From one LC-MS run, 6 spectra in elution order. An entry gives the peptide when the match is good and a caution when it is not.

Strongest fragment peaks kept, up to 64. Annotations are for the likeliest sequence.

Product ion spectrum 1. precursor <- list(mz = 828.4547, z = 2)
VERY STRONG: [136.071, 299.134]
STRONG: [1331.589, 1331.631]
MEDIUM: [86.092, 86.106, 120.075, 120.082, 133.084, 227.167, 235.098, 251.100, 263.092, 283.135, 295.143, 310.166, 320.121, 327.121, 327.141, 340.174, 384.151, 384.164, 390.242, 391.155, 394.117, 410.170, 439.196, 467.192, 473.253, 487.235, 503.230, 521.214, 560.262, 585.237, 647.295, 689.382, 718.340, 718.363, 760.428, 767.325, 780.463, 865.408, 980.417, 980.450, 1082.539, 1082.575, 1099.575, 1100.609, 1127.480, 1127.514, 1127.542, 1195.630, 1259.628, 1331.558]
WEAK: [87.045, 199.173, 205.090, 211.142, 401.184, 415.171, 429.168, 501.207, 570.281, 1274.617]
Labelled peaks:
* 570.281 = y4
* 1082.539 = y10
* 1195.630 = y11
* 227.167 = b2
* 390.242 = b3
* 199.173 = a2
* 86.092 = immonium L/I
* 120.082 = immonium F
* 136.071 = immonium Y
Likeliest peptide: LLYAIGGSTPLEFFK 0.90
PTMs: none
Monoisotopic mass: 1654.8970 Da
Mass error: -1.3 ppm
Share of listed intensity explained: 19%
Observed mass: 1654.895 Da
Apparently also in the isolation window: YYGFFDFASSYYK (2+, m/z 829.36): b3 384.151, y4 560.262, y5 647.295, y6 718.340, y7 865.408, y8 980.417, y9 1127.480, y11 1331.589

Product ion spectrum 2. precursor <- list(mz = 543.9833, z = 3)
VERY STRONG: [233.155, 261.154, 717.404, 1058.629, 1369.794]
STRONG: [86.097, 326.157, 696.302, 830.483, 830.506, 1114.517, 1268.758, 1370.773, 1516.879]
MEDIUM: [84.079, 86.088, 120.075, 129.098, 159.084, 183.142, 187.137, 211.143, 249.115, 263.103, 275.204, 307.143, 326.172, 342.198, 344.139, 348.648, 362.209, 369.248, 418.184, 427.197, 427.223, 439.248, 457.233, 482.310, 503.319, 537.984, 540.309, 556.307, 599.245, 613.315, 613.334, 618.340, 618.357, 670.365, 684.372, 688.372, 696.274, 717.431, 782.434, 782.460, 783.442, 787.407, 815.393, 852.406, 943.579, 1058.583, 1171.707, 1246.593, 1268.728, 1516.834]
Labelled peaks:
* 275.204 = y2
* 503.319 = y4
* 618.340 = y5
* 717.404 = y6
* 830.506 = y7
* 943.579 = y8
* 1058.629 = y9
* 1171.707 = y10
* 1268.758 = y11
* 1369.794 = y12
* 1516.879 = y13
* 261.154 = b2
* 362.209 = b3
* 782.434 = b7-H2O
* 537.984 = p-H2O^3
* 326.172 = int. PID
* 342.198 = int. IDI
* 427.223 = int. TPID
* 439.248 = int. PIDI
* 457.233 = int. IVDE
* 84.079 = immonium K-NH3
* 86.097 = immonium L/I
Likeliest peptide: IFTPIDIIVDEVKK 0.99
PTMs: none
Monoisotopic mass: 1628.9389 Da
Mass error: -6.6 ppm
Share of listed intensity explained: 46%
Observed mass: 1628.928 Da

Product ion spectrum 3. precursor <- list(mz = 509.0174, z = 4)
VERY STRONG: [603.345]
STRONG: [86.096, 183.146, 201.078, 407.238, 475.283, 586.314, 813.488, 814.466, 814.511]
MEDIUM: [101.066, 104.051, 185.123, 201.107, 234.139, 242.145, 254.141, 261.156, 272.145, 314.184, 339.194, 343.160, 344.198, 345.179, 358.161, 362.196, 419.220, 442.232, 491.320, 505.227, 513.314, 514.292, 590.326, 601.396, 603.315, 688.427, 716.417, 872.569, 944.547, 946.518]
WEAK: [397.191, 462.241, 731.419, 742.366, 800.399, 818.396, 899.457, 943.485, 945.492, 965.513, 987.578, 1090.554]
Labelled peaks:
* 234.139 = y2
* 362.196 = y3
* 475.283 = y4
* 603.345 = y5
* 716.417 = y6
* 813.488 = y7
* 407.238 = y7^2
* 944.547 = y8
* 419.220 = b4
* 344.198 = y3-H2O
* 345.179 = y3-NH3
* 586.314 = y5-NH3
* 742.366 = y13-H2O^2
* 254.141 = b3-H2O
* 514.292 = b5-H2O
* 185.123 = int. IA
* 242.145 = int. LQ
* 261.156 = int. IF
* 339.194 = int. PLQ
* 505.227 = int. FLDE
* 86.096 = immonium L/I
* 101.066 = immonium Q
* 104.051 = immonium M
Likeliest peptide: GTIFLDEIAEMPLQLQSK 0.45 / GTIFLDEIAEMPIQLQSK 0.45
The I/L forms fit the peaks equally well.
Observed mass: 2032.040 Da

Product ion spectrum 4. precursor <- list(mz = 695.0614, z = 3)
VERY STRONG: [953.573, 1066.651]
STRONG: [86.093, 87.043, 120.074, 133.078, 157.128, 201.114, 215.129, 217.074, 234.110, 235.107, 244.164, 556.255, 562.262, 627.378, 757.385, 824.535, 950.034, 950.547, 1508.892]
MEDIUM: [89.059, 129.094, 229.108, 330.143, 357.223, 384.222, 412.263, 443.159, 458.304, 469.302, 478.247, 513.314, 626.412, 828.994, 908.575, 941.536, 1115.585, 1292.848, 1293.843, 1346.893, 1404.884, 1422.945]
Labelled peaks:
* 412.263 = y3
* 513.314 = y4
* 626.412 = y5
* 824.535 = y7
* 953.573 = y8
* 1066.651 = y9
* 1292.848 = y11
* 1508.892 = y13
* 950.034 = y16^2
* 1404.884 = y12-NH3
* 941.536 = y16-NH3^2
* 157.128 = a2
* 469.302 = int. ELLI
* 950.547 = y16^2 iso1
Likeliest peptide: ALENFSELLIEVVLTHKK 0.99
PTMs: none
Monoisotopic mass: 2082.1725 Da
Mass error: -4.9 ppm
Share of listed intensity explained: 39%
Observed mass: 2082.162 Da

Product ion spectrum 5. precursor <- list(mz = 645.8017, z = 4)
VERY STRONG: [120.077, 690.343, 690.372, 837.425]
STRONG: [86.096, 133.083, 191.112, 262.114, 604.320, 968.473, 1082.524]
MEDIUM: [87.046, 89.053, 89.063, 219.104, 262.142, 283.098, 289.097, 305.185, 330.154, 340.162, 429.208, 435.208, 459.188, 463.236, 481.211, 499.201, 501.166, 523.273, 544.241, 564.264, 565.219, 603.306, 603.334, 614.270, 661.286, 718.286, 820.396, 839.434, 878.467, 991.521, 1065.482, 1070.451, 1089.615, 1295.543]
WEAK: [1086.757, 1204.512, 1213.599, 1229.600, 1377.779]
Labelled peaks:
* 262.142 = y2
* 603.334 = y6
* 690.343 = y7
* 837.425 = y8
* 968.473 = y9
* 1082.524 = y10
* 1229.600 = y11
* 219.104 = b2
* 481.211 = b4
* 820.396 = y8-NH3
* 1065.482 = y10-NH3
* 191.112 = a2
* 86.096 = immonium L/I
Likeliest peptide: AFFDSNSNNALGLFNMFSGNAVSR 0.90
PTMs: none
Monoisotopic mass: 2579.1863 Da
Mass error: -3.3 ppm
Share of listed intensity explained: 37%
Observed mass: 2579.178 Da

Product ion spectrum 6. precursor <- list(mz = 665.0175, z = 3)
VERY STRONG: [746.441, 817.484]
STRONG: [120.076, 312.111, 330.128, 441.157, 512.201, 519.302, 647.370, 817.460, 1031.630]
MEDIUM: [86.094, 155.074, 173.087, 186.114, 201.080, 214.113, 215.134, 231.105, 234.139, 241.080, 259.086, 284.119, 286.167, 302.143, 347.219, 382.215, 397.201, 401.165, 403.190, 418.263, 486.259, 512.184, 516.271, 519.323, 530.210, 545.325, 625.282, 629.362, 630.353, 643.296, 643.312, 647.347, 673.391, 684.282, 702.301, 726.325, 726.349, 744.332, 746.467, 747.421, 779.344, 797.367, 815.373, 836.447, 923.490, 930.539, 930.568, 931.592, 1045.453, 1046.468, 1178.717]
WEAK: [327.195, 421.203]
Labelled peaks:
* 234.139 = y2
* 347.219 = y3
* 418.263 = y4
* 519.323 = y5
* 747.421 = y7
* 201.080 = b2
* 330.128 = b3
* 530.210 = b5
* 630.353 = y6-H2O
* 923.490 = y18-H2O^2
* 312.111 = b3-H2O
* 441.157 = b4-H2O
* 512.201 = b5-H2O
* 1045.453 = b10-NH3
* 173.087 = a2
* 302.143 = a3
* 401.165 = int. AEEA
* 86.094 = immonium L/I
* 1046.468 = b10-NH3 iso1
Likeliest peptide: EAEEAVNAFTLAVETALSK 0.90
PTMs: none
Monoisotopic mass: 1992.0052 Da
Mass error: +12.8 ppm
Share of listed intensity explained: 30%
Observed mass: 1992.031 Da

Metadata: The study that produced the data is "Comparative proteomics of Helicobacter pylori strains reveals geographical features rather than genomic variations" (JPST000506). Experimental condition: organism: Helicobacter pylori. Proteins were subjected to digestion with trypsin.